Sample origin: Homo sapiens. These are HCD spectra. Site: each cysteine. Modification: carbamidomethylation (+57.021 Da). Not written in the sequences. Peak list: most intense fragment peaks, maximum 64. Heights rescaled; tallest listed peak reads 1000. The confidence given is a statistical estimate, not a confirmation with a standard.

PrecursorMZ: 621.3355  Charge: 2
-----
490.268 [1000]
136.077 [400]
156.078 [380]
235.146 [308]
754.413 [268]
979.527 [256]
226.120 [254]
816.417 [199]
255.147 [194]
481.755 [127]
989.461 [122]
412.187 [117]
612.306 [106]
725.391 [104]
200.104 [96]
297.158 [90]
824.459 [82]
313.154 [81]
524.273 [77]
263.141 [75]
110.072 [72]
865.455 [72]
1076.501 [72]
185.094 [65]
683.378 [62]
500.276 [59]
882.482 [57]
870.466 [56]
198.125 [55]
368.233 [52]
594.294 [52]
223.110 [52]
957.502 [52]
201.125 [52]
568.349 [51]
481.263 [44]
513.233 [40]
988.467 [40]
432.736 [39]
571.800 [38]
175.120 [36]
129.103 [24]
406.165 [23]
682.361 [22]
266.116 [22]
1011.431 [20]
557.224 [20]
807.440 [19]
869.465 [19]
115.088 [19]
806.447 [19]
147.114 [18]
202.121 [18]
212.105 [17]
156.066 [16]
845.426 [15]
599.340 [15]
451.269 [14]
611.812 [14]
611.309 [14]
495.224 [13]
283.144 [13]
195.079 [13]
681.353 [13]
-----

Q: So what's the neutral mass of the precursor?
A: With 1.00728 as the proton mass, (m/z − 1.00728) × 2 = 1240.656 Da.

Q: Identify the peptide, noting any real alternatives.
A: VYPQADTVIVH (confidence 99%)

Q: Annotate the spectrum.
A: 156.078 y1 | 255.147 y2 | 368.233 y3 | 568.349 y5 | 683.378 y6 | 754.413 y7 | 882.482 y8 | 979.527 y9 | 490.268 y9++ | 571.800 y10++ | 263.141 b2 | 865.455 y8-NH3 | 432.736 y8-H2O++ | 481.263 y9-H2O++ | 481.755 y9-NH3++ | 235.146 a2 | 198.125 PQ-CO internal | 200.104 QA internal | 201.125 TV internal | 226.120 PQ internal | 297.158 PQA internal | 412.187 PQAD internal | 513.233 PQADT internal | 612.306 PQADTV internal | 110.072 Imm-H | 136.077 Imm-Y

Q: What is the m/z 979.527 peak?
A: The m/z 979.527 peak is y9, meaning the last 9 residues (PQADTVIVH), charge 1+.